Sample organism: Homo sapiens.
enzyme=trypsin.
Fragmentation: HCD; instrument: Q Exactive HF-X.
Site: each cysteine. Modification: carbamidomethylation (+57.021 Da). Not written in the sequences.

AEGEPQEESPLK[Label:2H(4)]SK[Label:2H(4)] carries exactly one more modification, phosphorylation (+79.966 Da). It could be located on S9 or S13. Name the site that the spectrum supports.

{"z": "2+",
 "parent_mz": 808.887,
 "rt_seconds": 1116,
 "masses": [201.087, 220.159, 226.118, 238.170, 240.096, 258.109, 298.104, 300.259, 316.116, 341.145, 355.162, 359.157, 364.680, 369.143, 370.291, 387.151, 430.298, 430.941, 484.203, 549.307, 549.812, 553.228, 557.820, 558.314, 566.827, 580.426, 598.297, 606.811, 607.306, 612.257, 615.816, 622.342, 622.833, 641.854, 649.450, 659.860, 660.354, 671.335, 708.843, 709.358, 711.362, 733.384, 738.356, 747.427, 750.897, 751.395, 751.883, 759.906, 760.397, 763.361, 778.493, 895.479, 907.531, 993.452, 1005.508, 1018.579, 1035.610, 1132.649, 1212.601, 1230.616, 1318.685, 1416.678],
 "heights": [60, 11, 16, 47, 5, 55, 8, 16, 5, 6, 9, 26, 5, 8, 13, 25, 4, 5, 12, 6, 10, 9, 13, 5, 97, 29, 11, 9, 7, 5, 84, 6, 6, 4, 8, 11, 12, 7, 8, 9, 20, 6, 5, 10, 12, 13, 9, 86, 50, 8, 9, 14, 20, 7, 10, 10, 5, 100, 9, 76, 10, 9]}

The site that agrees with y2 at 238.170, y3 at 370.291 and y5 at 580.426 is S9 and not S13. AEGEPQEES[Phospho]PLK[Label:2H(4)]SK[Label:2H(4)], with S9 as the site.

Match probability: 99%
Peak assignments:
| m/z | ion |
|---|---|
| 201.087 | b2 |
| 220.159 | y2-H2O |
| 226.118 | internal PQ |
| 238.170 | y2 |
| 240.096 | b3-H2O |
| 258.109 | b3 |
| 298.104 | internal EGE-H2O |
| 316.116 | internal EGE |
| 355.162 | internal EPQ |
| 359.157 | a4 |
| 369.143 | b4-H2O |
| 370.291 | y3 |
| 387.151 | b4 |
| 430.298 | internal PLK[Label:2H(4)]S |
| 484.203 | b5 |
| 566.827 | y10-H3PO4²⁺ |
| 580.426 | y5 |
| 606.811 | y10-H2O²⁺ |
| 607.306 | y10-NH3²⁺ |
| 612.257 | b6 |
| 615.816 | y10²⁺ |
| 649.450 | y6-H3PO4 |
| 659.860 | y12-H3PO4²⁺ |
| 671.335 | y11-H2O²⁺ |
| 708.843 | y12²⁺ |
| 747.427 | y6 |
| 759.906 | precursor-H3PO4²⁺ |
| 778.493 | y7-H3PO4 |
| 907.531 | y8-H3PO4 |
| 1005.508 | y8 |
| 1035.610 | y9-H3PO4 |
| 1132.649 | y10-H3PO4 |
| 1212.601 | y10-H2O |
| 1230.616 | y10 |
| 1318.685 | y12-H3PO4 |
| 1416.678 | y12 |